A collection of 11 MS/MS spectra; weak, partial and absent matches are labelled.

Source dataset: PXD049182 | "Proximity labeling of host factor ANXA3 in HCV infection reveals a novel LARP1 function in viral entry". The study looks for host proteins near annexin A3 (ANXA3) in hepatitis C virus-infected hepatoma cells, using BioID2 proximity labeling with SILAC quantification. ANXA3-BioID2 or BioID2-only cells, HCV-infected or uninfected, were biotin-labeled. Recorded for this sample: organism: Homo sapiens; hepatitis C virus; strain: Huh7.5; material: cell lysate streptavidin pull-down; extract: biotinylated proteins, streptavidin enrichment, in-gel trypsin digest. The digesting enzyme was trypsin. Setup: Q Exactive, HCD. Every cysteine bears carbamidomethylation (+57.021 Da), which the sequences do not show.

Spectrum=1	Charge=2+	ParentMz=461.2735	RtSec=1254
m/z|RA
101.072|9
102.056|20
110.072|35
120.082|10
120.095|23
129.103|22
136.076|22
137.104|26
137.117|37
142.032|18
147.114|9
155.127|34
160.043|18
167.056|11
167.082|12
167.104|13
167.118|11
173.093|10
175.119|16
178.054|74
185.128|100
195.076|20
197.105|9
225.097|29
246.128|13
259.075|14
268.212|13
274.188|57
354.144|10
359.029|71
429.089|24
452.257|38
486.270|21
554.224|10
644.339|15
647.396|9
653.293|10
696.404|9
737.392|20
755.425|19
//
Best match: R(+10)GTLVAER(+10)
Posterior probability: 0.35
Lower-ranked matches: none in contention
Precursor neutral mass: 920.532 Da
Peak identities: y1 (185.128), y7 (755.425), y1-H2O (167.118), imm E (102.056)

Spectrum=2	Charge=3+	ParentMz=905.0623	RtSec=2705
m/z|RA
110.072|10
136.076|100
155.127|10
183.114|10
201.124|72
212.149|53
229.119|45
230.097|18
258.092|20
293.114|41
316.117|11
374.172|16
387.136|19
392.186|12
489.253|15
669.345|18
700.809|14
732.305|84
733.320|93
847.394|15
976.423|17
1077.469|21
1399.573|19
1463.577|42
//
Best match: EVYEGEVTELTPCETENPM(ox)GGYGK(+8)
Posterior probability: 0.90
Lower-ranked matches: none in contention
Mods: oxidation on M19 and a heavy SILAC label on K24; Chemical formula: C108[13C]6H173N25[15N]2O45S2; Protein match: RuvB-like 1 (RUVBL1, Q9Y265); Precursor neutral mass: 2712.165 Da
Peak identities: y1 (155.127), y2 (212.149), y5 (489.253), y8 (847.394), y9 (976.423), y10 (1077.469), y13 (1463.577), y13^2+ (732.305), b2 (229.119), b3 (392.186), y7-CH4SO (669.345), b3-H2O (374.172), a2 (201.124), internal PC-CO (230.097), internal PC (258.092), internal YE (293.114), internal PCE (387.136), imm Y (136.076)

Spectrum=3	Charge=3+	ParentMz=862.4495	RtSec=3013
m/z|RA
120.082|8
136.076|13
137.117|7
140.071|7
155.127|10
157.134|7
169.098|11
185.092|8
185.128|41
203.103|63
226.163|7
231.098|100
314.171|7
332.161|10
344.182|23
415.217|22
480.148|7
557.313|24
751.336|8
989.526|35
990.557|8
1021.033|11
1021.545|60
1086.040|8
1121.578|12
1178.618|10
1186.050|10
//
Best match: TELAEPIAIR(+10)PTSETVM(ox)YPAYAK(+8)
Posterior probability: 0.90
Lower-ranked matches: none in contention
Mods: a heavy SILAC label on R10, oxidation on M17 and a heavy SILAC label on K23; Chemical formula: C103[13C]12H183N21[15N]6O37S; Protein match: Bifunctional glutamate/proline--tRNA ligase (EPRS1, P07814); Precursor neutral mass: 2584.327 Da
Peak identities: y1 (155.127), y2 (226.163), y5 (557.313), y18^2+ (1021.545), y20^2+ (1121.578), b2 (231.098), b3 (344.182), b4 (415.217), y1-H2O (137.117), a2 (203.103), internal LA-CO (157.134), internal PA (169.098), internal LA (185.128), internal ELA (314.171), internal YPA (332.161), imm Y (136.076)

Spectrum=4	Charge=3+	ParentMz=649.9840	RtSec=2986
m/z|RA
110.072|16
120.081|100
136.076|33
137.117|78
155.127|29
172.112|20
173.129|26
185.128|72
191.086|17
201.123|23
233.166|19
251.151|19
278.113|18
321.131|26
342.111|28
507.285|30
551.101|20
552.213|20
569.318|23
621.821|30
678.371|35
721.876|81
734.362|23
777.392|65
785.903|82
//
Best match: ETM(ox)QSLNDR(+10)LASYLDR(+10)
Posterior probability: 0.90
Lower-ranked matches: none in contention
Mods: oxidation on M3, a heavy SILAC label on R9 and a heavy SILAC label on R16; Chemical formula: C67[13C]12H130N16[15N]8O30S; Protein match: Keratin, type I cytoskeletal 18 (KRT18, P05783); Precursor neutral mass: 1946.930 Da
Peak identities: y1 (185.128), y6 (734.362), y8^2+ (507.285), y10^2+ (621.821), y11^2+ (678.371), y12^2+ (721.876), y13^2+ (785.903), y13-NH3^2+ (777.392), internal SL-CO (173.129), internal SL (201.123), imm Y (136.076)

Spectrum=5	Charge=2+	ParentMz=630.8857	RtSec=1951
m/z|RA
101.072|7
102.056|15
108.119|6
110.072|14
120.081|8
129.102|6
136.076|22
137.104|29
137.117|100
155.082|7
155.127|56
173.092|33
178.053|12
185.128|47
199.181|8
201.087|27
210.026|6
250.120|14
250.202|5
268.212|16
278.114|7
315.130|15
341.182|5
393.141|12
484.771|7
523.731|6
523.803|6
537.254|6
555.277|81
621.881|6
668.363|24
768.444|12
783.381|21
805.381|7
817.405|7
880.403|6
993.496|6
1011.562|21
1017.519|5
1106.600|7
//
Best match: K(+8)IDK(+8)YTEVLK(+8)
Posterior probability: 0.35
Lower-ranked matches: none in contention
Precursor neutral mass: 1259.757 Da
Peak identities: y1 (155.127), y2 (268.212), y8 (1011.562), b2 (250.202), y1-H2O (137.117), precursor-H2O^2+ (621.881), imm E (102.056), imm Y (136.076)

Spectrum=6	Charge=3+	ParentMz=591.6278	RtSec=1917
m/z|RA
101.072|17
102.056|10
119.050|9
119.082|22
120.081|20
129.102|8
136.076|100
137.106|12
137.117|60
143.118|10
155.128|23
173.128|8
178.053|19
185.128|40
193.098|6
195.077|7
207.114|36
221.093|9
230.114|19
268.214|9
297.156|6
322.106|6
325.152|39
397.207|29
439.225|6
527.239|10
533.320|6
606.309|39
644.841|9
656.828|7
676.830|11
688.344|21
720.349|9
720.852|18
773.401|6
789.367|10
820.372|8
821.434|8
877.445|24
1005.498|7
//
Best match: YGISSM(ox)IQSQEK(+8)PDR(+10)
Posterior probability: 0.99
Lower-ranked matches: none in contention
Mods: oxidation on M6, a heavy SILAC label on K12 and a heavy SILAC label on R15; Chemical formula: C61[13C]12H119N15[15N]6O27S; Protein match: Aspartate--tRNA ligase, cytoplasmic (DARS1, P14868); Precursor neutral mass: 1771.862 Da
Peak identities: y1 (185.128), y3 (397.207), y4 (533.320), y7 (877.445), y7^2+ (439.225), y8 (1005.498), y11^2+ (676.830), y12^2+ (720.349), b2 (221.093), y6-NH3 (773.401), a2 (193.098), internal SSM(ox) (322.106), imm Q (101.072), imm E (102.056), imm Y (136.076)

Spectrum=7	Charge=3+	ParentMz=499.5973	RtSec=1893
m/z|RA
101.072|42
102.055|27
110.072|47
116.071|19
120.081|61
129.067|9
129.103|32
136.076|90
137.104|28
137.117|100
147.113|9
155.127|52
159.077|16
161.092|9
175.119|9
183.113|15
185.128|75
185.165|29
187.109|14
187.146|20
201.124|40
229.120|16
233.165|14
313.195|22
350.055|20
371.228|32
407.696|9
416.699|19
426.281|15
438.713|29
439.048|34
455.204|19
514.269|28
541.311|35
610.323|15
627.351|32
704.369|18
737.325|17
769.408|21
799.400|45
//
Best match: FR(+10)EALGDAQQSVR(+10)
Posterior probability: 0.70
Lower-ranked matches: none in contention
Precursor neutral mass: 1495.770 Da
Peak identities: y1 (185.128), y3 (371.228), b4 (514.269), b5 (627.351), b7 (799.400), b5-NH3 (610.323), imm Q (101.072), imm E (102.055), imm F (120.081)

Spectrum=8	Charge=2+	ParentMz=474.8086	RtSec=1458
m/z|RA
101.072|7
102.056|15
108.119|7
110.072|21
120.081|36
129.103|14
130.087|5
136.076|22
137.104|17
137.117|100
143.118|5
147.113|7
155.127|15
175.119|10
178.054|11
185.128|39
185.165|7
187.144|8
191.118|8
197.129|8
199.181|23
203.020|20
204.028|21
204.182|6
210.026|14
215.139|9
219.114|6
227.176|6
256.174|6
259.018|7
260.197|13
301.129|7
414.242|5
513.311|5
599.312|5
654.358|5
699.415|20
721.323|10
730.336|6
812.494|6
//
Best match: K(+8)ISVVSATK(+8)
Posterior probability: 0.90
Lower-ranked matches: none in contention
Mods: a heavy SILAC label on K1 and a heavy SILAC label on K9; Chemical formula: C29[13C]12H77N7[15N]4O13; Protein match: Apoptotic chromatin condensation inducer in the nucleus (ACIN1, Q9UKV3); Precursor neutral mass: 947.603 Da
Peak identities: y1 (155.127), y2 (256.174), y4 (414.242), y5 (513.311), y7 (699.415), y8 (812.494), y1-H2O (137.117)

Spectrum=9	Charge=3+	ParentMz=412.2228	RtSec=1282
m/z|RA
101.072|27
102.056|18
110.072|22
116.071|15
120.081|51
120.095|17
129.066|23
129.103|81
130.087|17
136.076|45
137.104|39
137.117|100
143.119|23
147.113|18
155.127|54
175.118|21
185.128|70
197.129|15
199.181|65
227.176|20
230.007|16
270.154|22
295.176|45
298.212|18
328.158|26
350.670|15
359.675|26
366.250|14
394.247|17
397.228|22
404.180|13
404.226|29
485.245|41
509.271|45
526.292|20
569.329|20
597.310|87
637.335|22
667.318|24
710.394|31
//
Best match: R(+10)QVDQLTNDK(+8)
Posterior probability: 0.99
Lower-ranked matches: none in contention
Mods: a heavy SILAC label on R1 and a heavy SILAC label on K10; Chemical formula: C37[13C]12H85N11[15N]6O19; Protein match: Vimentin (VIM, P08670); Precursor neutral mass: 1233.647 Da
Peak identities: y1 (155.127), y2 (270.154), y4 (485.245), b2 (295.176), b3 (394.247), b4 (509.271), b5 (637.335), y1-H2O (137.117), a3 (366.250), imm Q (101.072)

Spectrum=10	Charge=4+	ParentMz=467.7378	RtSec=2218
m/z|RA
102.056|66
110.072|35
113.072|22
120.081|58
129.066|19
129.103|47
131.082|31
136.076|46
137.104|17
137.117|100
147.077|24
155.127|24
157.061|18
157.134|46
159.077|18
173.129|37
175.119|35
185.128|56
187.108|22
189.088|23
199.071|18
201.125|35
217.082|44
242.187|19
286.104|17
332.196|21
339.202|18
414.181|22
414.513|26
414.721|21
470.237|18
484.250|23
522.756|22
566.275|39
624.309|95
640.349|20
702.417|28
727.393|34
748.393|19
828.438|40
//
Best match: K(+8)SLGDDISSETSGDFR(+10)K(+8)
Posterior probability: 0.90
Lower-ranked matches: none in contention
Mods: a heavy SILAC label on K1, a heavy SILAC label on R16 and a heavy SILAC label on K17; Chemical formula: C58[13C]18H124N14[15N]8O31; Protein match: Annexin A3 (ANXA3, P12429); Precursor neutral mass: 1866.922 Da
Peak identities: y1 (155.127), y5 (640.349), y6 (727.393), y7 (828.438), y7^2+ (414.721), y9^2+ (522.756), y10^2+ (566.275), b6 (624.309), y1-H2O (137.117), y8-H2O^2+ (470.237), imm E (102.056), imm F (120.081)

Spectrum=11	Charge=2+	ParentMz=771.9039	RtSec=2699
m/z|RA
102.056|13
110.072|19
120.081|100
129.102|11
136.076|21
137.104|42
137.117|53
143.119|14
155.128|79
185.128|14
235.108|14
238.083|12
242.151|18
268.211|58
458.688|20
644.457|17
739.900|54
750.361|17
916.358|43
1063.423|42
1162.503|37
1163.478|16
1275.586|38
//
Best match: R(+10)TEM(ox)ENEFVLIK(+8)
Posterior probability: 0.90
Lower-ranked matches: none in contention
Mods: a heavy SILAC label on R1, oxidation on M4 and a heavy SILAC label on K12; Chemical formula: C54[13C]12H109N11[15N]6O22S; Protein match: Keratin, type II cytoskeletal 8 (KRT8, P05787); Precursor neutral mass: 1541.793 Da
Peak identities: y1 (155.128), y2 (268.211), b7 (916.358), b7^2+ (458.688), b8 (1063.423), b9 (1162.503), b10 (1275.586), y1-H2O (137.117), precursor-CH4SO^2+ (739.900), imm E (102.056), imm F (120.081)